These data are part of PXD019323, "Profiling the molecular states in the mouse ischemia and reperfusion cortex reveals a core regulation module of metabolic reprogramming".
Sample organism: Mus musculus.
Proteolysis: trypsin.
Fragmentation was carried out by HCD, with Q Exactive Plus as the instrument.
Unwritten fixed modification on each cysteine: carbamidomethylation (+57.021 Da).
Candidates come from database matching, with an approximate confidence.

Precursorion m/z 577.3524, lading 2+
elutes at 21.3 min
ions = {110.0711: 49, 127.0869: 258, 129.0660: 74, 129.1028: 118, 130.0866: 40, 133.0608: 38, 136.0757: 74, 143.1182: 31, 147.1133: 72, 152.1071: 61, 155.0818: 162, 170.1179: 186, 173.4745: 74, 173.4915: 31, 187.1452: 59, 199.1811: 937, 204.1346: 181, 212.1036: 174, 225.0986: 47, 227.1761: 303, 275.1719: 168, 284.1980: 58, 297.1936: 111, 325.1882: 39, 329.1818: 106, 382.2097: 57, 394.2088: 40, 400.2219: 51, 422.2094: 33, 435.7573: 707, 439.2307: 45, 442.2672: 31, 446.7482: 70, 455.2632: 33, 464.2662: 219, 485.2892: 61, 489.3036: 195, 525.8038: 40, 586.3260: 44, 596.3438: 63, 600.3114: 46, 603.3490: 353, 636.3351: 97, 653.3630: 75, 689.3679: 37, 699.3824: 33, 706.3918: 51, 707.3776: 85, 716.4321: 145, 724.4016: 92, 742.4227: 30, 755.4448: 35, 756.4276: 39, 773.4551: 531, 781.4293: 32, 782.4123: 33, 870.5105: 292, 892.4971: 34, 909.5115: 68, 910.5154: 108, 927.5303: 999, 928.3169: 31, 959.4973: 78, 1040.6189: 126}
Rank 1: ILGPGLNK(hib)AGK
Conf.: good, 90%
Also possible: -
Elemental formula: C52H92N14O15
Precursor error: +3.1 ppm
Share of listed intensity explained: 76%
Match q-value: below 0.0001
From protein: Large ribosomal subunit protein uL1 (Rpl10a, P53026)
Protein positions: 123-133
Species: Mus musculus
Assignments: 927.53 y9, 199.18 a2, 435.76 y8++, 773.46 y7, 603.35 y5, 227.18 b2, 870.51 y8, 127.09 int. GP-CO, 464.27 y9++, 489.30 y4, 204.13 y2, 212.10 int. GPG, 275.17 y3, 155.08 int. GP, 716.43 y6, 1040.62 y10, 129.10 y1-H2O, 329.18 int. NK(hib), 129.07 int. AG, 147.11 y1, 596.34 int. PGLNK(hib), 284.20 b3, 382.21 int. PGLN, 400.22 int. NK(hib)A, 586.33 y5-NH3, 130.09 y1-NH3, 325.19 int. LGPG, 756.43 y7-NH3, 442.27 int. LNK(hib)